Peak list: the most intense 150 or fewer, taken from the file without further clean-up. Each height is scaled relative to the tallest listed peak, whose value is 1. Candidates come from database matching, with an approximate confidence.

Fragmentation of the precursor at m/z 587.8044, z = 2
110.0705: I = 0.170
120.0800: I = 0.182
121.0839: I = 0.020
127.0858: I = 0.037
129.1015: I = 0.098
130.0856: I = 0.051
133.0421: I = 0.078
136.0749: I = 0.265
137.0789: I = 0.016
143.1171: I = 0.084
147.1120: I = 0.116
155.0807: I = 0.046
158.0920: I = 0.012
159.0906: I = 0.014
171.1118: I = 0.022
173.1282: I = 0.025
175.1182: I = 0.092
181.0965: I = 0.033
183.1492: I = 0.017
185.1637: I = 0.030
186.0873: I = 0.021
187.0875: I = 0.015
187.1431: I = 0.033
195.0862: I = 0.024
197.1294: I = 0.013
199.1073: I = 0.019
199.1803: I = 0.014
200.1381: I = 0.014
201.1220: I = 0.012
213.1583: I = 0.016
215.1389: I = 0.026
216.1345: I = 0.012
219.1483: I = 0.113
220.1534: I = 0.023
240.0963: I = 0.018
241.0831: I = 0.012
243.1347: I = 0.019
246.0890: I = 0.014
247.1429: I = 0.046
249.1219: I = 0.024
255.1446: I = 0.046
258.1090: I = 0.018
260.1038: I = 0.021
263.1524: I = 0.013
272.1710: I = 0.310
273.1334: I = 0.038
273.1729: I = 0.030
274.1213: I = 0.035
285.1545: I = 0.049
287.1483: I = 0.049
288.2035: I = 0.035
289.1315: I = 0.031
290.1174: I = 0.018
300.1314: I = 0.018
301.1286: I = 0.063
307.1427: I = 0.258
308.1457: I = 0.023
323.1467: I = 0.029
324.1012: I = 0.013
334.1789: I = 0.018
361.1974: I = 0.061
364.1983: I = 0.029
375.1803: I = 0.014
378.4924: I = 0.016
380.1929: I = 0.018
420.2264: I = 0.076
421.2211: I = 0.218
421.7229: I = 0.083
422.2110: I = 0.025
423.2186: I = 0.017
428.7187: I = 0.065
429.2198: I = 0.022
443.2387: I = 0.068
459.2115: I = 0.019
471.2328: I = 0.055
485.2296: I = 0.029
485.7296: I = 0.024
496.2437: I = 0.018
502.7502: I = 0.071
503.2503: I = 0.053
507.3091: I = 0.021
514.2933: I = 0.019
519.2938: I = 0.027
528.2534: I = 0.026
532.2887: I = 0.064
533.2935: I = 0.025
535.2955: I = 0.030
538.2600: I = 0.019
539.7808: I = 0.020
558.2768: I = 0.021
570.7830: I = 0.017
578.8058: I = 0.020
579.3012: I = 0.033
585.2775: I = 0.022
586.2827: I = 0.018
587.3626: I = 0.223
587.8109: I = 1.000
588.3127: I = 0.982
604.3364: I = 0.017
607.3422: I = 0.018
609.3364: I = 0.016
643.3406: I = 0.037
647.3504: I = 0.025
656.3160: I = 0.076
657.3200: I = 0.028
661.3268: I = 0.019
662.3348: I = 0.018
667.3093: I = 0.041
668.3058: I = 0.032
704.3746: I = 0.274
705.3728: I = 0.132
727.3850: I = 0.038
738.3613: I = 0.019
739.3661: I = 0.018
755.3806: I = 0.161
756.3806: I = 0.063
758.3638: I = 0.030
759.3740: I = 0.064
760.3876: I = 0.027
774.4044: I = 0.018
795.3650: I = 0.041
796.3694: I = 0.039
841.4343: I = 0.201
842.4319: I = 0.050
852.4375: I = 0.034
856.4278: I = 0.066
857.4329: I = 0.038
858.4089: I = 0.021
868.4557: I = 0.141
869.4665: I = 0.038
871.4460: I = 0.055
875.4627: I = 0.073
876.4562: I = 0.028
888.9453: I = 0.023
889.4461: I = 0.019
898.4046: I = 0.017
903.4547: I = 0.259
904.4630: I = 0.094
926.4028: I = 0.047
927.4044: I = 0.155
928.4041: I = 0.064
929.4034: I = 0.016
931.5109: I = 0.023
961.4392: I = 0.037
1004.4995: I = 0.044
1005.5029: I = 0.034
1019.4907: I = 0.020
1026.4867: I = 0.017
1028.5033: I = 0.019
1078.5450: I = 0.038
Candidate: GLYHGQVLC(cam)K
Match probability: 0.99
Mods: carbamidomethylation on C9
Elemental formula: C52H83N15O14S
Error: -1.9 ppm
Intensity explained: 38%
Organism: Homo sapiens
Order taken from the database: G1-L2
Matched peaks:
110.0705  imm. H
129.1015  y1-H2O
130.0856  y1-NH3
133.0421  imm. C(cam)
136.0749  imm. Y
137.0789  imm. Y iso1
143.1171  a2
147.1120  y1
158.0920  internal-GQ-CO
171.1118  b2
185.1637  internal-VL-CO
186.0873  internal-GQ
195.0862  internal-HG
213.1583  internal-VL
273.1334  internal-YH-CO
274.1213  internal-LC(cam)
285.1545  internal-GQV
289.1315  y2-H2O
290.1174  y2-NH3
301.1286  internal-YH
307.1427  y2
308.1457  y2 iso1
323.1467  internal-HGQ
334.1789  b3
420.2264  y3
421.2211  y7^2+
421.7229  y7^2+ iso1
422.2110  internal-HGQV
443.2387  a4
471.2328  b4
502.7502  y8^2+
503.2503  y8^2+ iso1
519.2938  y4
528.2534  b5
578.8058  parent-H2O^2+
647.3504  y5
656.3160  b6
657.3200  b6 iso1
704.3746  y6
705.3728  y6 iso1
727.3850  a7
738.3613  b7-NH3
739.3661  b7-NH3 iso1
755.3806  b7
756.3806  b7 iso1
841.4343  y7
842.4319  y7 iso1
868.4557  b8
869.4665  b8 iso1
1004.4995  y8
1005.5029  y8 iso1
1028.5033  b9

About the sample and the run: Biological source: Homo sapiens. Protein cleavage by trypsin. The spectra were recorded on Orbitrap Fusion Lumos.